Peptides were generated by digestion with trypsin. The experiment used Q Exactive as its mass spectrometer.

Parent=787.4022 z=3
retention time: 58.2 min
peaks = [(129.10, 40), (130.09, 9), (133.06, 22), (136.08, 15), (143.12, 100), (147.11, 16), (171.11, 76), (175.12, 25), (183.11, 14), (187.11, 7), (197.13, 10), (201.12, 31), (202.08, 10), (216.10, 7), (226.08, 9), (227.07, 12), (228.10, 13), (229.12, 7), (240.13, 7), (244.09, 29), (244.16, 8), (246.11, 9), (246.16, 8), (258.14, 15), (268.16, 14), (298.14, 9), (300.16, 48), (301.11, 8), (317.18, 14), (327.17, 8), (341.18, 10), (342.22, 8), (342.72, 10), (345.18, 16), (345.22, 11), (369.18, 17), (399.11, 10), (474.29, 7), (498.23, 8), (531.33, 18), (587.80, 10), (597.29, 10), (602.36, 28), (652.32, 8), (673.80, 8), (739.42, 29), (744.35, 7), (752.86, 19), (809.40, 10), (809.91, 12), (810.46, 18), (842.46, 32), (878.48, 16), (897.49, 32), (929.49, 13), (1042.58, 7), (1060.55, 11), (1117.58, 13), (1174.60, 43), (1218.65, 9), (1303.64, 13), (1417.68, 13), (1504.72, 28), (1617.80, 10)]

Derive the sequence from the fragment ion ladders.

The neutral mass calculated from the precursor m/z 787.4022 and charge 3+ is 2359.185 Da.

Starting from water plus a proton (19.018), the y series reads from the C-terminus:
y1 175.12: +156.10 = R
y2 246.16: +71.04 = A
y3 345.22: +99.06 = V
y5 531.33: +186.11 = a gap (could be S + V, in either order)
y6 602.36: +71.03 = A
y7 739.42: +137.06 = H
y8 810.46: +71.04 = A
y9 897.49: +87.03 = S
y10 1060.55: +163.06 = Y
y11 1117.58: +57.03 = G
y12 1174.60: +57.02 = G
y13 1303.64: +129.04 = E
y14 1417.68: +114.04 = N
y15 1504.72: +87.04 = S
y16 1617.80: +113.08 = L/I
MH+ exceeds the last y ion by 742.39, corresponding to unidentified residues

b series | from N-terminus | start H+ (1.007):
b2 171.11: +170.10 = a gap (could be A + V, or G + L/I, in either order)
b3 300.16: +129.05 = E

Across the two ladders, b 300.16 to the complement of y 1617.80: 443.24 = unidentified residues

Together the steps give {170.10}E{443.24}LSNEGGYSAHA{186.11}VAR, with each open stretch written as its mass. I and L are not distinguished.

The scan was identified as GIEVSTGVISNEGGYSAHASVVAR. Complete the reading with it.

The gap of 170.10 is GI, calculated 170.106.
The gap of 443.24 is VSTGV, calculated 443.238.
The gap of 186.11 is SV, calculated 186.100.
Calculated mass 2359.177 Da; observed 2359.185 Da.

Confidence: 0.99
Identified fragments: 143.12: a2; 171.11: b2; 300.16: b3; 1174.60: y12; 897.49: y9; 201.12: internal-IS; 739.42: y7; 1504.72: y15; 602.36: y6; 175.12: y1; 752.86: y15(2+); 531.33: y5; 810.46: y8; 345.18: internal-VSTG; 136.08: imm. Y; 258.14: internal-TGV; 183.11: internal-IS-H2O; 1417.68: y14; 1303.64: y13; 1117.58: y11; 228.10: internal-STG-H2O; 809.91: y16(2+) 13C; 345.22: y3; 1060.55: y10; 809.40: y16(2+); 1617.80: y16; 587.80: y12(2+); 202.08: internal-SN; 246.11: internal-STG; 246.16: y2; 652.32: y13(2+); 229.12: internal-EV; 744.35: y15-NH3(2+); 187.11: internal-VS; 240.13: internal-TGV-H2O
Apparently also in the isolation window: DQGDDLSPGVDEVVK, 2+, precursor 786.87. Ions: 147.11: y1; 244.09: b2; 301.11: b3; 474.29: y4; 842.46: y8; 929.49: y9; 1042.58: y10